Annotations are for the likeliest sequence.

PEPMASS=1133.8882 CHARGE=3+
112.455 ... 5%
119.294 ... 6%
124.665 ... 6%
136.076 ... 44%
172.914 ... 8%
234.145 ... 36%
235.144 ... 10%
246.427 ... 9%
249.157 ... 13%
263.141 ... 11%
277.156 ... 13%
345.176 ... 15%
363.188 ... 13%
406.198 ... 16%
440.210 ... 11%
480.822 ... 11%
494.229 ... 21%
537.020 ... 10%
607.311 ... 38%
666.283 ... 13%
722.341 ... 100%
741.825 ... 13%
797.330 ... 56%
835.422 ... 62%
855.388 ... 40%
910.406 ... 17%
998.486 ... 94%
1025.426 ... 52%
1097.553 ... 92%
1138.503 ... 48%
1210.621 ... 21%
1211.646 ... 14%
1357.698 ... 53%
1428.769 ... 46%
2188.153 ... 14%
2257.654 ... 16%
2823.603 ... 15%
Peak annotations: y2 +SK at 234.145, y3 +E at 363.188, y4 +M at 494.229, y5 +L at 607.311, y6 +D at 722.341, y7 +L at 835.422, y8 +Y at 998.486, y9 +V at 1097.553, y10 +L at 1210.621, y11 +F at 1357.698, y12 +A at 1428.769, b2 +YL at 277.156, b3 +E at 406.198, b6 +MME at 797.330, b7 +L at 910.406, b8 +D at 1025.426, b9 +I at 1138.503, y3-H2O at 345.176, a2 at 249.157, int. VY-CO at 235.144, int. VY at 263.141, imm. Y at 136.076
Best match: YLEMMELDIGDATQVYVAFLVYLDLMESK, 0.99
Mods: none; Elemental formula: C155H239N31O48S3; Precursor mass error: +1.5 ppm; Precursor neutral mass: 3398.643 Da

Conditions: The sample was sourced from Homo sapiens. Protein cleavage by trypsin. Fragmentation technique: HCD.